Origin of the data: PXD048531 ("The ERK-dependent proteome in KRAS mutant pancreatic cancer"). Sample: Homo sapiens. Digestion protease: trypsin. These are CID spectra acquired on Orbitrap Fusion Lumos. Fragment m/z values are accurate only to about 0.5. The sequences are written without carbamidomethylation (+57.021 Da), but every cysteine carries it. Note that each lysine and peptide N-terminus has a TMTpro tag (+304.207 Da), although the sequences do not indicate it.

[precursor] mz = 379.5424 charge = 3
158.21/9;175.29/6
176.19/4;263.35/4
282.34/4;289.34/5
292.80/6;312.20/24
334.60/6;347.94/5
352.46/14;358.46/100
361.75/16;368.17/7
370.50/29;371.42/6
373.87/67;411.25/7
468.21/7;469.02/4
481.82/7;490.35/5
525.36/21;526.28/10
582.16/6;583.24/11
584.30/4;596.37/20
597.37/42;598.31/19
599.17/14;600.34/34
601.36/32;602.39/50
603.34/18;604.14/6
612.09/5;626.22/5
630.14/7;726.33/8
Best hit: YGSNVHR
ID confidence: 99%
Formula: C43[13C]7H78N14[15N]2O14; Mass error: -0.5 ppm; Share of listed intensity explained: 24%; Bonds covered: 4 of 6; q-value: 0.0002; From protein: Neurabin-2 (PPP1R9B, Q96SB3); Residues: 50-56; Species: Homo sapiens; Measured neutral mass: 1135.605 Da; Residues whose order the peaks leave open: G2-N4
Fragment ions: 158.21 (y1-NH3), 175.29 (y1), 312.20 (y2), 373.87 (parent-H2O+++), 411.25 (y3), 468.21 (b1), 481.82 (b6++), 525.36 (b2 or y4), 726.33 (b4)